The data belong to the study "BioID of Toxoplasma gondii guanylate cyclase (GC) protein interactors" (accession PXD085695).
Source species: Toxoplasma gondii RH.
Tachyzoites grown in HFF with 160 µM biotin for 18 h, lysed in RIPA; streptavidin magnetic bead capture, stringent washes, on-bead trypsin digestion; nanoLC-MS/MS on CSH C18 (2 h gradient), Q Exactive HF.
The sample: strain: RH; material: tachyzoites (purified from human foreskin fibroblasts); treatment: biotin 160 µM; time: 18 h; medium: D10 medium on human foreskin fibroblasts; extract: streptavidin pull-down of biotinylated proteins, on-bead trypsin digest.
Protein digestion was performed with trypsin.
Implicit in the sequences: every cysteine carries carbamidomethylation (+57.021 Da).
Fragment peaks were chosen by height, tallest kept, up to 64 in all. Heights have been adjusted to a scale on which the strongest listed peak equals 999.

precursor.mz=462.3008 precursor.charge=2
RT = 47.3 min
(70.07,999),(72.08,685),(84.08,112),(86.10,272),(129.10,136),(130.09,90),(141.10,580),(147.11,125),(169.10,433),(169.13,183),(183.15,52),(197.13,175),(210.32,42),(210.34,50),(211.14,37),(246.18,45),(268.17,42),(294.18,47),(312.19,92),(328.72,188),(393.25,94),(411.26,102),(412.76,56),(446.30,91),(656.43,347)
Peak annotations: {"147.11": "y1 +K", "246.18": "y2 +V", "446.30": "y4 +TV", "656.43": "y6 +PL", "328.72": "y6++", "412.76": "y8++ +PA", "197.13": "b2 +VP", "268.17": "b3 +A", "129.10": "y1-H2O", "130.09": "y1-NH3", "169.13": "a2", "141.10": "int. PA-CO", "169.10": "int. PA", "183.15": "int. PL-CO", "211.14": "int. PL", "294.18": "int. PLT-H2O", "312.19": "int. PLT", "411.26": "int. PLTV", "70.07": "immonium P", "72.08": "immonium V", "84.08": "immonium K-NH3", "86.10": "immonium L/I"}
Leading candidate: VPAPLTVVK
ID confidence: 99%
Modified residues: none; Calculated monoisotopic mass: 922.5852 Da; Intensity explained: 96%; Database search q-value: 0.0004; Order not shown by the fragments: P4-L5, T6-V7